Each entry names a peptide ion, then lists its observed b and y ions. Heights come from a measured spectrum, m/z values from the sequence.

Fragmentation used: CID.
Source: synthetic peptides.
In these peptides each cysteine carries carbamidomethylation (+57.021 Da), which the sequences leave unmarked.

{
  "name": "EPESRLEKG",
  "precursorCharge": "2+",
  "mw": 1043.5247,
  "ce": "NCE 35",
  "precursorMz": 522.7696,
  "peak_mz": [841.405, 602.362, 458.248, 345.201, 204.134],
  "i": [800, 200, 1000, 400, 400],
  "assignment": ["b7", "y5", "y8++", "y6++", "y2"]
}

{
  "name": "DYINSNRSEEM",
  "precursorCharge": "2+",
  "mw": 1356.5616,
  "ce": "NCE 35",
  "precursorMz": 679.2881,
  "peak_mz": [1208.518, 1079.475, 966.395, 950.433, 863.401, 852.352, 765.320, 707.299, 651.277, 621.775, 604.763, 593.257, 540.241, 506.225, 495.176, 483.701, 408.144, 392.182, 279.098],
  "i": [210, 620, 470, 130, 200, 200, 80, 20, 80, 30, 1000, 50, 260, 60, 70, 10, 20, 130, 280],
  "assignment": ["b10", "b9", "y8", "b8", "b7", "y7", "y6", "b6", "y5", "y10++", "b10++", "b5", "b9++", "b4", "y4", "y8++", "y3", "b3", "b2"]
}

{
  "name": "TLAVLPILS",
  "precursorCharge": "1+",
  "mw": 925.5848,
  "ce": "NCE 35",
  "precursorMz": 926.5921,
  "peak_mz": [821.549, 712.460, 708.465, 641.423, 595.381, 542.355, 498.329, 429.271, 385.245],
  "i": [1000, 60, 480, 50, 70, 170, 200, 630, 30],
  "assignment": ["b8", "y7", "b7", "y6", "b6", "y5", "b5", "y4", "b4"]
}

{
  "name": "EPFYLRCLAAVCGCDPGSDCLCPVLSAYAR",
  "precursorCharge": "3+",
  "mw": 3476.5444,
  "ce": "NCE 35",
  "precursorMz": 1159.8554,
  "peak_mz": [1997.851, 1940.830, 1812.787, 1780.799, 1697.760, 1674.758, 1665.772, 1652.224, 1626.232, 1616.705, 1568.720, 1552.698, 1537.729, 1535.173, 1511.698, 1499.655, 1480.708, 1471.166, 1424.666, 1414.624, 1399.597, 1350.063, 1336.573, 1320.677, 1309.639, 1301.536, 1256.558, 1221.609, 1200.016, 1164.979, 1150.571, 1149.609, 1128.979, 1084.964, 1079.534, 1036.524, 1027.450, 999.429, 983.934, 970.919, 966.450, 955.423, 906.897, 890.903, 876.494, 849.383, 833.390, 806.420, 784.863, 779.441, 769.368, 756.353, 740.857, 712.837, 680.373, 660.842, 655.323, 650.318, 611.308, 575.789, 575.308, 567.289, 540.271, 537.234, 518.766, 483.729, 480.257, 438.751, 409.219, 374.171],
  "i": [50, 20, 190, 70, 40, 20, 340, 60, 30, 50, 90, 50, 50, 50, 100, 70, 120, 60, 190, 70, 110, 20, 40, 470, 180, 230, 50, 280, 90, 20, 260, 120, 490, 70, 960, 490, 140, 190, 50, 110, 70, 100, 70, 140, 1000, 70, 920, 70, 20, 60, 30, 40, 40, 10, 260, 50, 90, 10, 30, 30, 10, 310, 20, 10, 40, 10, 90, 40, 50, 40],
  "assignment": ["y18", "y17", "b15", "y16", "b14", "y29++", "y15", "b29++", "y28++", "b28++", "y14", "y27++", "b13", "b27++", "y13", "b26++", "b12", "y26++", "y12", "y25++", "b24++", "b23++", "y24++", "b11", "y11", "b22++", "y23++", "b10", "y22++", "b20++", "b9", "y10", "y20++", "b19++", "b8", "y9", "b18++", "y18++", "b17++", "y17++", "b7", "b16++", "b15++", "y16++", "y8", "b14++", "y15++", "b6", "y14++", "y7", "b13++", "y13++", "b12++", "y12++", "y6", "b11++", "y11++", "b5", "b10++", "b9++", "y10++", "y5", "b8++", "b4", "y9++", "b7++", "y4", "y8++", "y3", "b3"]
}

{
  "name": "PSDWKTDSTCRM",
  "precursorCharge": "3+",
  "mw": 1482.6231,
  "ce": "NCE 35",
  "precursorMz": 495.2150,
  "peak_mz": [870.344, 769.297, 715.341, 693.792, 667.793, 654.270, 650.276, 614.293, 592.763, 567.238, 499.723, 486.198, 466.190, 459.204, 435.676, 415.688, 358.174, 327.639, 307.650, 306.159, 300.119, 284.123, 185.092],
  "i": [140, 100, 10, 1000, 250, 230, 480, 100, 280, 70, 30, 60, 110, 60, 20, 210, 30, 60, 20, 10, 110, 10, 50],
  "assignment": ["y7", "y6", "b6", "y11++", "b11++", "y5", "y10++", "b5", "y9++", "y4", "y8++", "b4", "y3", "b8++", "y7++", "b7++", "b6++", "y5++", "b5++", "y2", "b3", "y4++", "b2"]
}

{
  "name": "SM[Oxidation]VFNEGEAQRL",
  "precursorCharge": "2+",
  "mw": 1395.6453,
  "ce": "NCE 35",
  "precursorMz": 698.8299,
  "peak_mz": [1162.585, 1109.457, 1063.517, 981.398, 916.448, 910.361, 802.405, 781.319, 724.297, 673.363, 655.314, 633.283, 616.341, 595.254, 581.796, 532.262, 487.299, 481.212, 416.262, 334.143, 288.203, 235.075],
  "i": [390, 250, 520, 80, 510, 120, 270, 30, 230, 660, 100, 1000, 180, 110, 90, 20, 530, 130, 190, 240, 260, 150],
  "assignment": ["y10", "b10", "y9", "b9", "y8", "b8", "y7", "b7", "b6", "y6", "y11++", "b11++", "y5", "b5", "y10++", "y9++", "y4", "b4", "y3", "b3", "y2", "b2"]
}

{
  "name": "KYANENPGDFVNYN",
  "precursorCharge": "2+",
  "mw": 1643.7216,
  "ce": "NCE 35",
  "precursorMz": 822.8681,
  "peak_mz": [1353.571, 1349.612, 1282.533, 1235.569, 1168.491, 1136.501, 1039.448, 989.432, 925.405, 874.405, 771.331, 756.841, 720.331, 675.310, 656.304, 618.288, 606.288, 568.754, 509.235, 477.246, 410.167, 363.203, 296.124],
  "i": [10, 130, 40, 500, 20, 190, 120, 260, 560, 50, 20, 1000, 560, 170, 80, 40, 130, 20, 40, 10, 70, 20, 40],
  "assignment": ["y12", "b12", "y11", "b11", "y10", "b10", "y9", "b9", "y8", "b8", "y6", "b13++", "b6", "b12++", "y5", "b11++", "b5", "b10++", "y4", "b4", "y3", "b3", "y2"]
}

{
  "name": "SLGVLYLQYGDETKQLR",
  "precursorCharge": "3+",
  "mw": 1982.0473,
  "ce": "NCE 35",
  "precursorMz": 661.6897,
  "peak_mz": [891.973, 863.462, 813.928, 757.386, 746.445, 675.854, 633.361, 619.312, 555.283, 473.751, 470.297, 445.241, 357.213, 258.145, 201.123],
  "i": [1000, 80, 860, 390, 10, 130, 30, 60, 40, 20, 60, 10, 80, 40, 40],
  "assignment": ["y15++", "y14++", "y13++", "y12++", "b7", "y11++", "b6", "y10++", "y9++", "y8++", "b5", "y7++", "b4", "b3", "b2"]
}

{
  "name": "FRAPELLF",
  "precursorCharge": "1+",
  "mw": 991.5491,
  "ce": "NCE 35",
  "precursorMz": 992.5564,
  "peak_mz": [845.488, 827.477, 714.393, 689.387, 618.350, 601.309, 472.267, 392.254, 375.214, 304.177],
  "i": [820, 1000, 300, 90, 130, 600, 20, 10, 190, 120],
  "assignment": ["y7", "b7", "b6", "y6", "y5", "b5", "b4", "y3", "b3", "b2"]
}